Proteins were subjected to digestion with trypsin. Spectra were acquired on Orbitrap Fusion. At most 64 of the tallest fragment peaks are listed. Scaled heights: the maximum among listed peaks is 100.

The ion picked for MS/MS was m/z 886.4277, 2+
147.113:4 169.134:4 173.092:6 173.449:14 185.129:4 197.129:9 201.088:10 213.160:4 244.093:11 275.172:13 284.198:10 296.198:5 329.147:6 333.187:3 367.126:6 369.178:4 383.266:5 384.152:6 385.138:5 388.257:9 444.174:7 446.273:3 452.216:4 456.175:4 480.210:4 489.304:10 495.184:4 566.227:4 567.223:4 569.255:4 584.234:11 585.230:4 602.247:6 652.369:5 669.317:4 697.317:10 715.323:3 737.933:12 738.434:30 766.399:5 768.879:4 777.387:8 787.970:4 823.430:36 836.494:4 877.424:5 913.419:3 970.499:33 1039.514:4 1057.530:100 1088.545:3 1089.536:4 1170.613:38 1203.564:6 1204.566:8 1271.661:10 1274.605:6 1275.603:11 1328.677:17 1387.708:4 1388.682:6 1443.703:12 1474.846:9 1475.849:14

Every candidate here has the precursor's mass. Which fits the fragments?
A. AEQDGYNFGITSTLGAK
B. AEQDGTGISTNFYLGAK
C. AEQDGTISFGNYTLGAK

(C)
The number of matched b and y ions is 10 for A, 11 for B and 18 for C.

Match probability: 0.99
Interpreted peaks: {"y10": 1057.53, "y11": 1170.61, "y8": 823.43, "y9": 970.50, "y13": 1328.68, "y3": 275.17, "y14": 1443.70, "b6-H2O": 584.23, "int. QD": 244.09, "b2": 201.09, "y12": 1271.66, "b7-H2O": 697.32, "y5": 489.30, "y4": 388.26, "y15-H2O²⁺": 777.39, "b4": 444.17, "a2": 173.09, "b6": 602.25, "b3": 329.15, "precursor-H2O²⁺": 877.42, "y6": 652.37, "y7": 766.40, "y10-H2O": 1039.51, "y1": 147.11, "b7": 715.32}
Further peaks fit a co-eluting peptide: ALVVLADNDQNAVLSAR [z=2] - b2 185.13, b3 284.20, y3 333.19, b4 383.27, y4 446.27